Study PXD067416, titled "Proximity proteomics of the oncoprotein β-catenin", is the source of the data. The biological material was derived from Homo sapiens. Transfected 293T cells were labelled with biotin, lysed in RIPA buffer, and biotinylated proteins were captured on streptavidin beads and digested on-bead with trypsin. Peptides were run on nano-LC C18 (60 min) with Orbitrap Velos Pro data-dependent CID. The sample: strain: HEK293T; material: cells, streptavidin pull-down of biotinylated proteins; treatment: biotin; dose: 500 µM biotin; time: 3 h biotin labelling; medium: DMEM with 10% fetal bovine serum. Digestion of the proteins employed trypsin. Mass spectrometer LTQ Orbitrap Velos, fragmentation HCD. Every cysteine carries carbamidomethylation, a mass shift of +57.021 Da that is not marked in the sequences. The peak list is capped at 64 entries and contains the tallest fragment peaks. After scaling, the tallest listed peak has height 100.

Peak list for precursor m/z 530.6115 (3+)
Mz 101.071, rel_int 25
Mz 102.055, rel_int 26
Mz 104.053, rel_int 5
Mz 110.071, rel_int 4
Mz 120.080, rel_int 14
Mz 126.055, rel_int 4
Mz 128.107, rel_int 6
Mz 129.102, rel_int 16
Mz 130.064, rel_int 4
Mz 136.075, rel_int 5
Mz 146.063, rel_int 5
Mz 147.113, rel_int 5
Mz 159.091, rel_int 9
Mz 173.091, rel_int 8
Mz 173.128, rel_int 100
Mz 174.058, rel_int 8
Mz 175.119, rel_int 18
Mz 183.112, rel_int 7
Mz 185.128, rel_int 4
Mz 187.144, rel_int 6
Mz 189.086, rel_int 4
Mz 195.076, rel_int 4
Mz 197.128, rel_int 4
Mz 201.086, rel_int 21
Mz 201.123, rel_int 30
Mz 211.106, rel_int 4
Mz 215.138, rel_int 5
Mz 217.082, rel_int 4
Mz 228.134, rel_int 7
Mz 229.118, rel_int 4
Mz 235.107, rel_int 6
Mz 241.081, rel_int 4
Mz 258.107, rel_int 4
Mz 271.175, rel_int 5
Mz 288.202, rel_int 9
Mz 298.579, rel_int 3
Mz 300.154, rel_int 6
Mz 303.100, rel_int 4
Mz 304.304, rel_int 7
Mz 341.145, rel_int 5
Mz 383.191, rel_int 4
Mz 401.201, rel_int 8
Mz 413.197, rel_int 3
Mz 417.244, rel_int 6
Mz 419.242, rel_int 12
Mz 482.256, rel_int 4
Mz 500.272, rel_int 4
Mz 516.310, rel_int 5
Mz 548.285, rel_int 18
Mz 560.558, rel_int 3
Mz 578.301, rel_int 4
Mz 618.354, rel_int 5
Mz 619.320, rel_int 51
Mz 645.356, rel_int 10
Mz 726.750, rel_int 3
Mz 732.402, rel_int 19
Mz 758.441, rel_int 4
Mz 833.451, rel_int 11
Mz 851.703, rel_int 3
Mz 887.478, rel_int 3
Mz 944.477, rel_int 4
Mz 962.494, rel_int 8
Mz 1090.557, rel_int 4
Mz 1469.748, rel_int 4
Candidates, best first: {"TVAEVQETLAEMIR": "confident, 99%"}
PTMs: none | Formula: C67H116N18O24S | Theoretical neutral mass: 1588.8131 Da | Precursor mass error: -0.2 ppm | From protein: Gem-associated protein 5 (GEMIN5, Q8TEQ6) | Residues: 1373-1386 | Species: Homo sapiens | Measured neutral mass: 1588.813 Da
Assignments:
Mz 101.071, rel_int 25, ann imm(Q)
Mz 102.055, rel_int 26, ann imm(E)
Mz 104.053, rel_int 5, ann imm(M)
Mz 110.071, rel_int 4, ann ?
Mz 120.080, rel_int 14, ann ?
Mz 126.055, rel_int 4, ann ?
Mz 128.107, rel_int 6, ann ?
Mz 129.102, rel_int 16, ann ?
Mz 130.064, rel_int 4, ann ?
Mz 136.075, rel_int 5, ann ?
Mz 146.063, rel_int 5, ann ?
Mz 147.113, rel_int 5, ann ?
Mz 159.091, rel_int 9, ann ?
Mz 173.091, rel_int 8, ann int. AE-28
Mz 173.128, rel_int 100, ann a2
Mz 174.058, rel_int 8, ann ?
Mz 175.119, rel_int 18, ann y1
Mz 183.112, rel_int 7, ann b2-18
Mz 185.128, rel_int 4, ann int. LA
Mz 187.144, rel_int 6, ann int. TL-28
Mz 189.086, rel_int 4, ann ?
Mz 195.076, rel_int 4, ann ?
Mz 197.128, rel_int 4, ann int. TL-18
Mz 201.086, rel_int 21, ann int. AE
Mz 201.123, rel_int 30, ann b2
Mz 211.106, rel_int 4, ann int. EV-18
Mz 215.138, rel_int 5, ann int. TL
Mz 217.082, rel_int 4, ann ?
Mz 228.134, rel_int 7, ann int. VQ
Mz 229.118, rel_int 4, ann int. EV
Mz 235.107, rel_int 6, ann ?
Mz 241.081, rel_int 4, ann ?
Mz 258.107, rel_int 4, ann int. QE
Mz 271.175, rel_int 5, ann y2-17
Mz 288.202, rel_int 9, ann y2
Mz 298.579, rel_int 3, ann ?
Mz 300.154, rel_int 6, ann int. VAE
Mz 303.100, rel_int 4, ann ?
Mz 304.304, rel_int 7, ann ?
Mz 341.145, rel_int 5, ann ?
Mz 383.191, rel_int 4, ann b4-18
Mz 401.201, rel_int 8, ann b4
Mz 413.197, rel_int 3, ann ?
Mz 417.244, rel_int 6, ann ?
Mz 419.242, rel_int 12, ann y3
Mz 482.256, rel_int 4, ann b5-18
Mz 500.272, rel_int 4, ann b5
Mz 516.310, rel_int 5, ann ?
Mz 548.285, rel_int 18, ann y4
Mz 560.558, rel_int 3, ann ?
Mz 578.301, rel_int 4, ann ?
Mz 618.354, rel_int 5, ann ?
Mz 619.320, rel_int 51, ann y5
Mz 645.356, rel_int 10, ann ?
Mz 726.750, rel_int 3, ann ?
Mz 732.402, rel_int 19, ann y6
Mz 758.441, rel_int 4, ann ?
Mz 833.451, rel_int 11, ann y7
Mz 851.703, rel_int 3, ann ?
Mz 887.478, rel_int 3, ann ?
Mz 944.477, rel_int 4, ann y8-18
Mz 962.494, rel_int 8, ann y8
Mz 1090.557, rel_int 4, ann y9
Mz 1469.748, rel_int 4, ann ?